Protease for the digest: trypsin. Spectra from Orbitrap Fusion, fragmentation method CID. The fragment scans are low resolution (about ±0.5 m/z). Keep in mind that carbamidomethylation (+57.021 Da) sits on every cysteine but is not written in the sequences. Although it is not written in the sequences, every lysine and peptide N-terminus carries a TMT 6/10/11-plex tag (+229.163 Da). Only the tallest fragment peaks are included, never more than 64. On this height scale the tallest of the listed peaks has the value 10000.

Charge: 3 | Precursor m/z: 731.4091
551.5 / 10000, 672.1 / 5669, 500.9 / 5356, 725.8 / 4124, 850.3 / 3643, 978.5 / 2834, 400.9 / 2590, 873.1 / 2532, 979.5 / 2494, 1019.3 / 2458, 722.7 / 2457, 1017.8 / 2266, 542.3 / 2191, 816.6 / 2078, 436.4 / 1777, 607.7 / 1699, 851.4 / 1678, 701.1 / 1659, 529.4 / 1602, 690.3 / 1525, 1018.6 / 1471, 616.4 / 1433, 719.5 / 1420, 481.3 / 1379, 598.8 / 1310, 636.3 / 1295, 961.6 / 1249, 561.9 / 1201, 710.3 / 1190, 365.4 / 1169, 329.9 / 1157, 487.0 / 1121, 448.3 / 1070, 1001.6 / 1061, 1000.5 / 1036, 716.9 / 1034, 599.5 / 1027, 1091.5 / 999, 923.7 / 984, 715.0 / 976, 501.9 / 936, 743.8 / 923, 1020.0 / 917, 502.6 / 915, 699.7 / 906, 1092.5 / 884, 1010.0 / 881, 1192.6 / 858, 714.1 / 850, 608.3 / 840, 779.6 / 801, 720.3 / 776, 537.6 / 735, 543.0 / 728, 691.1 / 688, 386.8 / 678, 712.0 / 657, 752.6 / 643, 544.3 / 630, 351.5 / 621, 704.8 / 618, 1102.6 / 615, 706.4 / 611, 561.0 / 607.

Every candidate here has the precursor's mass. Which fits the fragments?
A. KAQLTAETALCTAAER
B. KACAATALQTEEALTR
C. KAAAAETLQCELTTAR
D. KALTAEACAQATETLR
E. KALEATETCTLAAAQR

The answer is C. Count the b and y ions that match: 7 for A, 4 for B, 20 for C, 6 for D and 4 for E.

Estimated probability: 0.99
Peak assignments:
| m/z | ion |
|---|---|
| 551.5 | b7++ |
| 672.1 | b9++ |
| 500.9 | b6++ |
| 850.3 | y7 |
| 978.5 | y8 |
| 400.9 | b4++ |
| 873.1 | b12++ |
| 816.6 | b11++ |
| 436.4 | b5++ |
| 851.4 | y7 isotope |
| 690.3 | y6 |
| 365.4 | b3++ |
| 329.9 | b2++ |
| 448.3 | y4 |
| 1000.5 | b6 |
| 1091.5 | y9 |
| 923.7 | b13++ |
| 1010.0 | b15++ |
| 1192.6 | y10 |
| 608.3 | b8++ |